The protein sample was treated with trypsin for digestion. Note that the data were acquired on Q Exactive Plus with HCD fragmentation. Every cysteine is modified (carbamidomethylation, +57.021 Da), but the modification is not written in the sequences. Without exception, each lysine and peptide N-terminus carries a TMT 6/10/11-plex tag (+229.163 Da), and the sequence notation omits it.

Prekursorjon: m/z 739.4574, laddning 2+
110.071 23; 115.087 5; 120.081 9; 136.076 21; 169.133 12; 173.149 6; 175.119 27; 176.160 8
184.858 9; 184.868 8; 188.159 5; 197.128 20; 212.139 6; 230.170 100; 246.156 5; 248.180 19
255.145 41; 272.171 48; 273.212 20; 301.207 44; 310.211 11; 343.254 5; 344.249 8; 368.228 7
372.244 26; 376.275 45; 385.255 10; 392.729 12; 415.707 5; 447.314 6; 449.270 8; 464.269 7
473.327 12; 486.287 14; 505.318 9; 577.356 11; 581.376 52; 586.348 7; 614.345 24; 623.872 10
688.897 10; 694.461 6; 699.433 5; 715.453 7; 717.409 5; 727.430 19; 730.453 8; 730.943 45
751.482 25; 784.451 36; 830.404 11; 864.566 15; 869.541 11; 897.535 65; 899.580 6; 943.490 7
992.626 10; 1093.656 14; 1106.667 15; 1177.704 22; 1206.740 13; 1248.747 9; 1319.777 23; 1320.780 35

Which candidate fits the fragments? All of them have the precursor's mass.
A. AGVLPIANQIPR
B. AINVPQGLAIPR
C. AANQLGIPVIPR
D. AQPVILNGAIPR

Answer C: AANQLGIPVIPR. Matches among the b and y ions: 7 for A, 7 for B, 19 for C and 7 for D.

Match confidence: very high
Fragment matches: 169.133 (int PV-CO), 175.119 (y1), 197.128 (int PV), 230.170 (intact tag), 255.145 (y2-NH3), 272.171 (y2), 273.212 (a1), 301.207 (b1), 310.211 (int IPV), 344.249 (a2), 368.228 (y3-NH3), 372.244 (b2), 385.255 (y3), 486.287 (b3), 581.376 (y5), 586.348 (a4), 614.345 (b4), 694.461 (y6), 699.433 (a5), 727.430 (b5), 730.453 (p-H2O++), 730.943 (p-NH3++), 751.482 (y7), 784.451 (b6), 864.566 (y8), 869.541 (a7), 897.535 (b7), 992.626 (y9), 1093.656 (b9), 1106.667 (y10), 1177.704 (y11), 1206.740 (b10)